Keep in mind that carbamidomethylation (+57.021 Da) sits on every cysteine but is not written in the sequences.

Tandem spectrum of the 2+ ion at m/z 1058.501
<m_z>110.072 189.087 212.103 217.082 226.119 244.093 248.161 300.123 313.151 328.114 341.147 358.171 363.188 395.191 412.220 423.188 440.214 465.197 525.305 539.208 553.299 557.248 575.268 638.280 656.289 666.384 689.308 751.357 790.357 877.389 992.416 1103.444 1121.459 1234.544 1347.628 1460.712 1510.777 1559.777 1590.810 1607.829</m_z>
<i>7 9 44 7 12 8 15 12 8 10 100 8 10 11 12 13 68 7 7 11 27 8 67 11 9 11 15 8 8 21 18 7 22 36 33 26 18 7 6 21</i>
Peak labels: 248.161 (y2) | 363.188 (y3) | 575.268 (y5) | 689.308 (y6) | 790.357 (y7) | 877.389 (y8) | 992.416 (y9) | 1121.459 (y10) | 1234.544 (y11) | 1347.628 (y12) | 1460.712 (y13) | 1559.777 (y14) | 217.082 (b2) | 656.289 (b6) | 1103.444 (y10-H2O) | 539.208 (b5-H2O) | 638.280 (b6-H2O) | 751.357 (b7-H2O) | 189.087 (a2) | 212.103 (PN internal) | 244.093 (NE internal) | 313.151 (TNP internal) | 328.114 (PDD internal) | 341.147 (EPN internal) | 440.214 (PNEV internal) | 553.299 (PNEVI internal) | 666.384 (PNEVII internal)
Putative peptide: SEPNEVIILEDSTNPDDTK (prob. 99%)
Calculated monoisotopic mass: 2114.9855 Da
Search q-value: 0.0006
Precursor neutral mass: 2114.987 Da
Residues the ladder does not order: S1-E2, P3-E5, P15-D16, T18-K19

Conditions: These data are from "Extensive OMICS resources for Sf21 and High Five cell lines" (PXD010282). The study's record names Spodoptera frugiperda and Trichoplusia ni. Conditions of this sample: strain: Sf21; material: cells; extract: tryptic peptides, high pH reversed-phase prefractionated; method: MaxQuant Andromeda peak list, HCD FTMS. The proteins were cleaved with trypsin. Charge deconvolution was applied to those fragments whose charge was readable.